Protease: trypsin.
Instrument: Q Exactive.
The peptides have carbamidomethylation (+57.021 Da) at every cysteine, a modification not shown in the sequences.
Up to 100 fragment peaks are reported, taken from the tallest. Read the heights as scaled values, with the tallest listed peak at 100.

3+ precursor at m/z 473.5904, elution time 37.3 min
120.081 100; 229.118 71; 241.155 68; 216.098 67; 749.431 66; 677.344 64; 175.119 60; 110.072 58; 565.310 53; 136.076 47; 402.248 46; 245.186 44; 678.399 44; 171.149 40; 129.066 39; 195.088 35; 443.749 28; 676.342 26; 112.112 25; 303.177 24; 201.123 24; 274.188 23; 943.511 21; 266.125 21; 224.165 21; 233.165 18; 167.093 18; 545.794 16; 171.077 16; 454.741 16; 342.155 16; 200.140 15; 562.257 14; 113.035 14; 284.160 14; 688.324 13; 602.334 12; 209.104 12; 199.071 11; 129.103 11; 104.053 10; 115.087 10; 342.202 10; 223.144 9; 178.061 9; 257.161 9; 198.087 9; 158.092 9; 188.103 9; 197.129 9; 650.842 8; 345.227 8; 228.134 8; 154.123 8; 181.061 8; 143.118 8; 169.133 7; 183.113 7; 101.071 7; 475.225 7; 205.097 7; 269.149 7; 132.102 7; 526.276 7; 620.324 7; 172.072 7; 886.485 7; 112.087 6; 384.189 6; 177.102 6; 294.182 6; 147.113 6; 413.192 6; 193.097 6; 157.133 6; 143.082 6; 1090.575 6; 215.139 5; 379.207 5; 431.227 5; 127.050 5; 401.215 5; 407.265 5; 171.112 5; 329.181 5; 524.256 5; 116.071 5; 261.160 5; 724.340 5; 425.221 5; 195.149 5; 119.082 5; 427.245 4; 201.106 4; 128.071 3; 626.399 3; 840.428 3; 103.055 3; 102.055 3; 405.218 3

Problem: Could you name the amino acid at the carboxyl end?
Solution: Arginine, written R.

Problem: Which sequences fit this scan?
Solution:
  TNLFGHALYGAVR (prob. 99%)

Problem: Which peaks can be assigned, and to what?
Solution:
int(GA-CO): 101.071
Imm-H: 110.072
Imm-R-NH3: 112.087
Imm-F: 120.081
int(GA): 129.066
Imm-Y: 136.076
int(AV-CO): 143.118
y1-NH3: 158.092
int(GH-CO): 167.093
int(AV): 171.112
y1: 175.119
int(FG-CO): 177.102
a2: 188.103
int(GH): 195.088
b2-H2O: 198.087
b2-NH3: 199.071
int(NL-CO): 200.140
int(FG): 205.097
int(HA): 209.104
b2: 216.098
int(NL): 228.134
int(LF-CO): 233.165
y2-NH3: 257.161
int(LF): 261.160
int(GHA): 266.125
y2: 274.188
b3: 329.181
int(FGH): 342.155
y3: 345.227
int(GHAL): 379.207
y4: 402.248
int(FGHA): 413.192
y8(2+): 443.749
y10(2+): 545.794
y5: 565.310
y11(2+): 602.334
y12-NH3(2+): 650.842
y6: 678.399
b7-NH3: 724.340
y7: 749.431
y8: 886.485
y9: 943.511
y10: 1090.575

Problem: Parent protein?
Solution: Homoserine kinase (thrB, Q1D9D0), residues 263 to 275.

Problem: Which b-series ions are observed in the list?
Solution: b2 and b3.

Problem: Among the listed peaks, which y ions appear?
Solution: y1, y2, y3, y4, y5, y6, y7, y8, y9, y10 and y11.